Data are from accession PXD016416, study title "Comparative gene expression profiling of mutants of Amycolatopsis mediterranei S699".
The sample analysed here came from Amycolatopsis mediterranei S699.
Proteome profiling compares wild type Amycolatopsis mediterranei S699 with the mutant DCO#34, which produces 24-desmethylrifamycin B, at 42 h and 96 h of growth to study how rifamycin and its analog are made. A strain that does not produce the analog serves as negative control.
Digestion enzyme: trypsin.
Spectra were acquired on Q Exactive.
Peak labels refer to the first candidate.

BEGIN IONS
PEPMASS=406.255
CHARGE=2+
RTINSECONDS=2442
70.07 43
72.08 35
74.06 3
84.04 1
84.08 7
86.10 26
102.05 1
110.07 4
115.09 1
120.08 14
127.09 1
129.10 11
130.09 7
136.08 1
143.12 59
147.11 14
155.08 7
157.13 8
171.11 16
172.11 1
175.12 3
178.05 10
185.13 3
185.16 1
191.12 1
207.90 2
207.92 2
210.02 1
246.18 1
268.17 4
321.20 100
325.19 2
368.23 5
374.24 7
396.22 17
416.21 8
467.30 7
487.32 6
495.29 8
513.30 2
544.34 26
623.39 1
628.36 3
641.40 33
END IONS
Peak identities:
y1	147.11
y2	246.18
y4	374.24
y5	487.32
y6	544.34
y7	641.40
y7++	321.20
b2	171.11
b3	268.17
b4	325.19
b6	495.29
y1-H2O	129.10
y1-NH3	130.09
a2	143.12
a6	467.30
int(PG-CO)	127.09
int(PG)	155.08
int(PGLGA)	396.22
imm. P	70.07
imm. V	72.08
imm. K-NH3	84.08
imm. L/I	86.10
Assignment: AVPGLGAVK (firm, 99%)
Modifications: none | Cleavages seen: 7 of 8 | Species: Amycolatopsis mediterranei | Observed mass: 810.495 Da | Stretches of unproven order: A1-V2